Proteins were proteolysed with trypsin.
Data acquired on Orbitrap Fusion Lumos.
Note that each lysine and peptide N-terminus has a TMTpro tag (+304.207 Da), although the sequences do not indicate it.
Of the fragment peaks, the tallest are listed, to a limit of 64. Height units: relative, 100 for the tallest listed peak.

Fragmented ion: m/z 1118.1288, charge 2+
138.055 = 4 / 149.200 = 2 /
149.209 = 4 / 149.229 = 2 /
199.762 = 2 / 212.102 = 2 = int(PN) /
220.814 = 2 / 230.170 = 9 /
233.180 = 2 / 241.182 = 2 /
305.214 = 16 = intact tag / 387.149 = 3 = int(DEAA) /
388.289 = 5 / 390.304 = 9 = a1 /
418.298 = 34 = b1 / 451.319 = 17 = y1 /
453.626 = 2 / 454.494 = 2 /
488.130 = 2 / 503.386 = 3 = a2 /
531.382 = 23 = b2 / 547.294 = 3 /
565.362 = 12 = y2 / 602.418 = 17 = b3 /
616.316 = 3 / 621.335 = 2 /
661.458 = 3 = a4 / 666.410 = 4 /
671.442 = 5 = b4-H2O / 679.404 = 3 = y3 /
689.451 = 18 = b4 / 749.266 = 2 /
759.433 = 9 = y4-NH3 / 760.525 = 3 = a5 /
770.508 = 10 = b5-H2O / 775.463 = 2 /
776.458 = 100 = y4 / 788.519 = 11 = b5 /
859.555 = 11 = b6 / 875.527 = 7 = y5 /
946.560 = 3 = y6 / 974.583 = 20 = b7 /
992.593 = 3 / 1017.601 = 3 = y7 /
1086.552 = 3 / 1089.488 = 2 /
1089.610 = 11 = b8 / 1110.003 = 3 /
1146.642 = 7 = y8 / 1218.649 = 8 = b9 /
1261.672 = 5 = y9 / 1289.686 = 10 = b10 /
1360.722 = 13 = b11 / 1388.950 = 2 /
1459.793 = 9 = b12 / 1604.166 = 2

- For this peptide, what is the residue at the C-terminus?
  Lysine, symbol K.

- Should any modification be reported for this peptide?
  No, none to report.

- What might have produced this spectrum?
  LIASVADDEAAVPNNK [0.99]